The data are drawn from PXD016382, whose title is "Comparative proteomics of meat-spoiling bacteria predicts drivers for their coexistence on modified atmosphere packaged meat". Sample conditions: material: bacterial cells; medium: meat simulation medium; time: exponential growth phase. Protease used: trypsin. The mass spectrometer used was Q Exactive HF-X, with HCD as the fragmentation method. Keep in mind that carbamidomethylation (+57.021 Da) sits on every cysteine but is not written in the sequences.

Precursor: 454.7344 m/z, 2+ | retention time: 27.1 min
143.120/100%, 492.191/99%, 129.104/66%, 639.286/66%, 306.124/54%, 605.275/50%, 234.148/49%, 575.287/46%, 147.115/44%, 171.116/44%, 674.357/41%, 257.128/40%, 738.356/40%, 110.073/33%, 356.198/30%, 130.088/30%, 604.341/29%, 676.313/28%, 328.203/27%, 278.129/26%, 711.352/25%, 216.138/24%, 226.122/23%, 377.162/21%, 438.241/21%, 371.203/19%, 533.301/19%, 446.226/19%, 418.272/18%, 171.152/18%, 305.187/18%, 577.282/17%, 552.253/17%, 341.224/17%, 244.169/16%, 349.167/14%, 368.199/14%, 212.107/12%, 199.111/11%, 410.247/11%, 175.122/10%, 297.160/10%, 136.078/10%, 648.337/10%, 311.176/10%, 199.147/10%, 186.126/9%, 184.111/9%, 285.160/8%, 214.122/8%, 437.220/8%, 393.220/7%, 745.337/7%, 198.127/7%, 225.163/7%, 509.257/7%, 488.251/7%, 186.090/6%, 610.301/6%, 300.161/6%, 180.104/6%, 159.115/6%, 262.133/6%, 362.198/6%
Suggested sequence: GIVSTM(+15.99)ER
How sure: 99%
Modifications: oxidation on M6 | Mass error: +12.0 ppm | Bonds covered: 4 of 7 | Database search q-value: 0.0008 | Observed mass: 907.454 Da
Interpreted peaks: a2 at 143.12; b2 at 171.12; y1 at 175.12; precursor-NH3(2+) at 446.23; y4-CH4SO at 488.25; y4 at 552.25; y5-CH4SO at 575.29; y5 at 639.29; y6-CH4SO at 674.36; y6 at 738.36